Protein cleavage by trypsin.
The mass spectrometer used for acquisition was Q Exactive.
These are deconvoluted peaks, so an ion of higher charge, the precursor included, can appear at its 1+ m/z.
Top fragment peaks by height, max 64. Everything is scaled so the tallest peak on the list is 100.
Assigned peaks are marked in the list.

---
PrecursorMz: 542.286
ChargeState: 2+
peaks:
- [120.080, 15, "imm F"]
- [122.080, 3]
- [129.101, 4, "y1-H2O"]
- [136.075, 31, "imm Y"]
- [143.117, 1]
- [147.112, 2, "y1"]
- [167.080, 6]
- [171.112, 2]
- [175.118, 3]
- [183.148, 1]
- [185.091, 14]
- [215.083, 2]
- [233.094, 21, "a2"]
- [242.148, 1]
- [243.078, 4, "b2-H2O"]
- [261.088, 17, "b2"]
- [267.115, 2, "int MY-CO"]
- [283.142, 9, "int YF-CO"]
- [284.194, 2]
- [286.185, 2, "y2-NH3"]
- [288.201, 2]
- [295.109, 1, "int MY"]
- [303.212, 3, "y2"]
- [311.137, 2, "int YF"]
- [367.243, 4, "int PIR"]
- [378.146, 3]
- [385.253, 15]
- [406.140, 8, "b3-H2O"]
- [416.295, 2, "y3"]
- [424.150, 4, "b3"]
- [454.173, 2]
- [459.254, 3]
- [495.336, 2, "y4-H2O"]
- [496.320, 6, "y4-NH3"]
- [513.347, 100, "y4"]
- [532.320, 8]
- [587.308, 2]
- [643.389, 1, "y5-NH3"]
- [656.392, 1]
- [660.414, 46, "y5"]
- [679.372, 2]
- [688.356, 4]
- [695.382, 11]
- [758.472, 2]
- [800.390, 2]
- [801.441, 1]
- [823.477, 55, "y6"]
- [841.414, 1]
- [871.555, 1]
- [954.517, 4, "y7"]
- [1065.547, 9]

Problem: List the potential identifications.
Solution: EMYFPIRK
P(correct): 0.99

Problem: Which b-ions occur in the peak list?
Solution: b2 and b3.

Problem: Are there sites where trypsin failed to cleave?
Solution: 1 left uncut: after R7.

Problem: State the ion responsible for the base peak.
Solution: The peak at m/z 513.347 is assigned to y4, which represents the last 4 residues (PIRK), charge 1+.